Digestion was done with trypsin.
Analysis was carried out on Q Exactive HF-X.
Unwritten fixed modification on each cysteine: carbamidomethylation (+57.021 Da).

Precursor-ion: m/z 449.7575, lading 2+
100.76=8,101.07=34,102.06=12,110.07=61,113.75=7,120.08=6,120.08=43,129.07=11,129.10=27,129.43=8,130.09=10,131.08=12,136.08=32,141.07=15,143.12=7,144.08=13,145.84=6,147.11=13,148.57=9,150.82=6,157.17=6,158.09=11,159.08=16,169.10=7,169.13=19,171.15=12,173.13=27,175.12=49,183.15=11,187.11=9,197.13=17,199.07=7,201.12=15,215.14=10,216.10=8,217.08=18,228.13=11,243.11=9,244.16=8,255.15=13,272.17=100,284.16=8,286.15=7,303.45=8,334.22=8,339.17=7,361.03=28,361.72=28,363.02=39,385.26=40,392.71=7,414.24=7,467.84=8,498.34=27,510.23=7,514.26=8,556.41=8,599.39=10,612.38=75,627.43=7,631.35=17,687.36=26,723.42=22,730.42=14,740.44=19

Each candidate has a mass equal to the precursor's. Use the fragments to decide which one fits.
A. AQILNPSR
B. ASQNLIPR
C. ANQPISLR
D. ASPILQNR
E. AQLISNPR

Best fit: B
Matched b and y ion counts: 2 for A, 9 for B, 2 for C, 4 for D and 3 for E.

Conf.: 0.99
Fragment matches: y(2) at 272.17, y(5) at 612.38, y(1) at 175.12, y(3) at 385.26, immonium Q at 101.07, y(4) at 498.34, y(6)-NH3 at 723.42, y(6) at 740.44, b(2) at 159.08, b(2)-H2O at 141.07, y(2)-NH3 at 255.15, a(2) at 131.08, y(1)-NH3 at 158.09, b(5) at 514.26, y(7)²⁺ at 414.24